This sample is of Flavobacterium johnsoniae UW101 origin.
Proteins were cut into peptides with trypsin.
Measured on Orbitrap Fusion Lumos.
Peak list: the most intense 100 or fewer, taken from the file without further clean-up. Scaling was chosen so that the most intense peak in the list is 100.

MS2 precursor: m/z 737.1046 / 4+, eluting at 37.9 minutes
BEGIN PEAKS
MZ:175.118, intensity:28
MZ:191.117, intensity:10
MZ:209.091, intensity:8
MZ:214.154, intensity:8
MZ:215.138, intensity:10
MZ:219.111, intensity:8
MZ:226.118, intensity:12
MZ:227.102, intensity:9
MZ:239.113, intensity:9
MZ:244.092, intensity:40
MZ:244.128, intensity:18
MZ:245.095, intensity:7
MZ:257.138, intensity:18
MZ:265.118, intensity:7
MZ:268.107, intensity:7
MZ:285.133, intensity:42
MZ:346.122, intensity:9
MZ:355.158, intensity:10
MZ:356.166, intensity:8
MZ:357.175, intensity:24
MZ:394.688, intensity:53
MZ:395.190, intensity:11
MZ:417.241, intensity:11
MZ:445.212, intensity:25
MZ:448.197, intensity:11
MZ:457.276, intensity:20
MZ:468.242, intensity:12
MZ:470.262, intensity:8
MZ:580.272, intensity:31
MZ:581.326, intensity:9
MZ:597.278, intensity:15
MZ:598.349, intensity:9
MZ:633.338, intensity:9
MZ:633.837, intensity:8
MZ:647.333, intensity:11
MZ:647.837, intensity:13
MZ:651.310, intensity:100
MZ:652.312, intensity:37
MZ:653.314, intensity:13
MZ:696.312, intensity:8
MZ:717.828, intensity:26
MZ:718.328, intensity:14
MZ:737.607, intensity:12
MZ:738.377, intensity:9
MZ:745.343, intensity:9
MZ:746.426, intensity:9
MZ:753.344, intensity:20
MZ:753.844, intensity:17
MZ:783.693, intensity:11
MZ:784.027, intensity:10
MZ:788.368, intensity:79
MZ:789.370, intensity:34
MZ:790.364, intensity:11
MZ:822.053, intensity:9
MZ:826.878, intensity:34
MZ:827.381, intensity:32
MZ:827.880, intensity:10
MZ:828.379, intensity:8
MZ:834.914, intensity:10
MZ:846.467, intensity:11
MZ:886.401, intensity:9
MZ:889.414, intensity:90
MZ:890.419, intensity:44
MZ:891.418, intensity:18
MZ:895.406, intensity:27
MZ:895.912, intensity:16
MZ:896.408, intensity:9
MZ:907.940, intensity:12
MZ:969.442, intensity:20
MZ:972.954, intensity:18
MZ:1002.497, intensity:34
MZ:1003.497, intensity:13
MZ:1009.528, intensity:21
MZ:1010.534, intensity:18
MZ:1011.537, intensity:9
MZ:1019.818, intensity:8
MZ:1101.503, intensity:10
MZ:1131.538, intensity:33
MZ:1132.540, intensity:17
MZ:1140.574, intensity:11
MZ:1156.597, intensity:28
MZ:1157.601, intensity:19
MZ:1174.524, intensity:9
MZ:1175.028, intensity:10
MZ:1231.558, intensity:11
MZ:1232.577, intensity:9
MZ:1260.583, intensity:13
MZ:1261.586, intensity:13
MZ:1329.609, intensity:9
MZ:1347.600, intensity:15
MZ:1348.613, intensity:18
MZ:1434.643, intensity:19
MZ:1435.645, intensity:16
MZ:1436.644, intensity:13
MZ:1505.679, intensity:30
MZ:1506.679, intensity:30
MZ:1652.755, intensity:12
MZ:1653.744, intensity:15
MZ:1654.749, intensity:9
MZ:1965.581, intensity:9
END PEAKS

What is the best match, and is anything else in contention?
1) KDQLLFTYFHFASSEELTHAM[Dioxidation]LER (90%)

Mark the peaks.
y1 = 175.118 | y3 = 417.241 | y4 = 580.272 | y5 = 651.310 | y6 = 788.368 | y6++ = 394.688 | y7 = 889.414 | y7++ = 445.212 | y8 = 1002.497 | y9 = 1131.538 | y10 = 1260.583 | y12 = 1434.643 | y12++ = 717.828 | y13 = 1505.679 | y13++ = 753.344 | y14 = 1652.755 | y14++ = 826.878 | y15++ = 895.406 | y15+++ = 597.278 | y19++ = 1174.524 | b2 = 244.128 | b5 = 598.349 | b7 = 846.467 | b8 = 1009.528 | b9 = 1156.597 | b10++ = 647.333 | b15++ = 907.940 | y11-H2O = 1329.609 | y15-H2O++ = 886.401 | b2-H2O = 226.118 | b2-NH3 = 227.102 | b3-NH3 = 355.158 | b4-NH3 = 468.242 | b5-NH3 = 581.326 | int(FA-CO) = 191.117 | int(LT) = 215.138 | int(FA) = 219.111 | int(TH) = 239.113 | int(DQ) = 244.092 | int(FH-CO) = 257.138 | int(TY) = 265.118 | int(FH) = 285.133 | int(SEE) = 346.122 | int(DQL) = 357.175 | int(YFH) = 448.197 | int(DQLL) = 470.262 | int(DQ) 13C = 245.095 | y6++ 13C = 395.190 | b10++ 13C = 647.837 | y5 13C = 652.312 | y5 13C2 = 653.314 | y12++ 13C = 718.328 | y13++ 13C = 753.844 | y6 13C = 789.370 | y14++ 13C = 827.381 | y14++ 13C2 = 827.880 | y14++ 13C3 = 828.379 | y7 13C = 890.419 | y7 13C2 = 891.418 | y15++ 13C = 895.912 | y15++ 13C2 = 896.408 | y8 13C = 1003.497 | b8 13C = 1010.534 | b8 13C2 = 1011.537 | y9 13C = 1132.540 | b9 13C = 1157.601 | y19++ 13C = 1175.028 | y10 13C = 1261.586 | y12 13C = 1435.645 | y12 13C2 = 1436.644 | y13 13C = 1506.679

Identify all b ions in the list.
b2, b5, b7, b8, b9, b10 and b15.